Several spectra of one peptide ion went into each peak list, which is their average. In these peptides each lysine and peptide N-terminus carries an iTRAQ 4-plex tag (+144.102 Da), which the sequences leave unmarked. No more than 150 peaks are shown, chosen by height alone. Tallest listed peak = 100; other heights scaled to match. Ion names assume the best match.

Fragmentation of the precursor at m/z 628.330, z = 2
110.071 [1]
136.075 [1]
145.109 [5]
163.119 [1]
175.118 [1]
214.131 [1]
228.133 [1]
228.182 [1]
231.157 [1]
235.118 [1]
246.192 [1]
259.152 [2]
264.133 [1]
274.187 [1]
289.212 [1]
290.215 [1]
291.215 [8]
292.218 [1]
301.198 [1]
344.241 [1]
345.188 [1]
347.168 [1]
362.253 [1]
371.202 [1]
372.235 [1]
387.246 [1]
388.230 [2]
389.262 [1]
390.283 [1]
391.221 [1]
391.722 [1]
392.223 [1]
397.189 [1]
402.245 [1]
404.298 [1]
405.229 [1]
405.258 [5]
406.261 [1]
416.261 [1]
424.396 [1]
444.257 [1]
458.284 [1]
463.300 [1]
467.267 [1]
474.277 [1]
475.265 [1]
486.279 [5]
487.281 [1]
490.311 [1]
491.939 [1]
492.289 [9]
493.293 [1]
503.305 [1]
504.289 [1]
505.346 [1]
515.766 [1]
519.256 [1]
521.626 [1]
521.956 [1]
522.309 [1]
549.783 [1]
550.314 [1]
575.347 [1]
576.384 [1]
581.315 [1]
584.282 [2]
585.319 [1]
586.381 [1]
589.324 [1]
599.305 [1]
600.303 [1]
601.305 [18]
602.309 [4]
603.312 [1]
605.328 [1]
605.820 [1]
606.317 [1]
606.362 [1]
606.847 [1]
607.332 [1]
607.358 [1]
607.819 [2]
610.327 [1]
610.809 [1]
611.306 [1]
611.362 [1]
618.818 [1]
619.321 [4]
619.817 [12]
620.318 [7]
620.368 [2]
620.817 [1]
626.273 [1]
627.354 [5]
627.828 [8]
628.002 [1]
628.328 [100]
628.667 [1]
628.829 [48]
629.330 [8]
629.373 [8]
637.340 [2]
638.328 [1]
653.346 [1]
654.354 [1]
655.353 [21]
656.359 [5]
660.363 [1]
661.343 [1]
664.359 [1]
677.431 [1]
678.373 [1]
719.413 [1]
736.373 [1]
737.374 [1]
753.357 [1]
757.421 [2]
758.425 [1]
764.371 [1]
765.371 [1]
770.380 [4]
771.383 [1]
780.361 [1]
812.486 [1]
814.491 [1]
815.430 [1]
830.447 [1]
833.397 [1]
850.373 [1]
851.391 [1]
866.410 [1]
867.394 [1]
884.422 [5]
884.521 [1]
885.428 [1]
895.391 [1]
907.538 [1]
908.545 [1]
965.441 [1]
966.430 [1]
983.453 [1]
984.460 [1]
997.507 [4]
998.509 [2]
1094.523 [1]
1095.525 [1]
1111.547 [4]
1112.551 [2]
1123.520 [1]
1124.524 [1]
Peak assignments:
291.215,y1 +K
405.258,y2 +N
492.289,y3 +S
655.353,y4 +Y
770.380,y5 +D
884.422,y6 +N
997.507,y7 +L
259.152,b1 +N
372.235,b2 +L
486.279,b3 +N
601.305,b4 +D
764.371,b5 +Y
965.441,b7 +SN
274.187,y1-NH3
387.246,y2-H2O
388.230,y2-NH3
474.277,y3-H2O
475.265,y3-NH3
637.340,y4-H2O
638.328,y4-NH3
753.357,y5-NH3
866.410,y6-H2O
867.394,y6-NH3
584.282,b4-NH3
833.397,b6-H2O
231.157,a1
344.241,a2
458.284,a3
736.373,a5
619.321,prec-H2O 2+
619.817,prec-NH3 2+
628.328,prec 2+
228.133,LN internal
136.075,imm(Y)
145.109,tag ion
292.218,y1 iso1
406.261,y2 iso1
487.281,b3 iso1
493.293,y3 iso1
602.309,b4 iso1
603.312,b4 iso2
620.318,prec-NH3 2+ iso1
620.817,prec-NH3 2+ iso2
628.829,prec 2+ iso1
629.330,prec 2+ iso2
656.359,y4 iso1
737.374,a5 iso1
765.371,b5 iso1
771.383,y5 iso1
885.428,y6 iso1
966.430,b7 iso1
998.509,y7 iso1
Peptide: NLNDYSNK
ID confidence: 99%
Next best: none
Modified residues: only the fixed ones; Formula: C48[13C]6H86N14[15N]2O18; Calculated monoisotopic mass: 1254.6448 Da; Matched intensity: 78%; Bond coverage: 7 of 7

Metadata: This one is from Plasmodium falciparum. The fragmentation method was HCD.